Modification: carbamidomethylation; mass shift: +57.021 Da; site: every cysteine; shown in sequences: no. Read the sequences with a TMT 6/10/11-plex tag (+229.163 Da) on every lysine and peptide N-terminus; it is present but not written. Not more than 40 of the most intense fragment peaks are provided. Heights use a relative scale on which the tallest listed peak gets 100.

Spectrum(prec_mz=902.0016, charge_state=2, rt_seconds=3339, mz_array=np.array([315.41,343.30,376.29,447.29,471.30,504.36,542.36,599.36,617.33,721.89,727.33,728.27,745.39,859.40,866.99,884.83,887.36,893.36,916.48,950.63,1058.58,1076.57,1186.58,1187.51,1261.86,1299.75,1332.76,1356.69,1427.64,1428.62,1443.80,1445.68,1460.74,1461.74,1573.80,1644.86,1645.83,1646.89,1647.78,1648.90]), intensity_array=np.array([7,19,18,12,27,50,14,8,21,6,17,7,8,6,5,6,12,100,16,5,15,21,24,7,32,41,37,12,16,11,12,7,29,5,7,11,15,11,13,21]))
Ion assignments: 893.36 p-H2O²⁺, 504.36 y3, 1299.75 b10, 1332.76 y11, 1261.86 y10, 1460.74 y12, 471.30 b2, 1186.58 b9, 1076.57 y8, 617.33 y4, 343.30 b1, 376.29 y1, 727.33 b5, 916.48 y7, 1427.64 b12, 1058.58 b8, 542.36 b3, 1356.69 b11, 887.36 b6, 1443.80 y12-NH3, 447.29 y2, 1428.62 b12 13C, 599.36 b4, 745.39 y5, 728.27 b5 13C, 315.41 a1, 1461.74 y12 13C
Sequence: IQAGQCGNQIGAK - low; else LQAGQCGNQIGAK - low
The I/L forms fit the peaks equally well.
Observed mass: 1801.989 Da

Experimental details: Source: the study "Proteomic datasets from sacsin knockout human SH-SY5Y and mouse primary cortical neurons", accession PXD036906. Source species: Mus musculus. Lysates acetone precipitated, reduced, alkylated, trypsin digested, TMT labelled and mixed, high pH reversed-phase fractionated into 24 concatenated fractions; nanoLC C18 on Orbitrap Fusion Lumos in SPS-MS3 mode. Digestion enzyme: trypsin. Spectra were acquired by CID fragmentation. Fragment masses are of low resolution, good to about 0.5 m/z.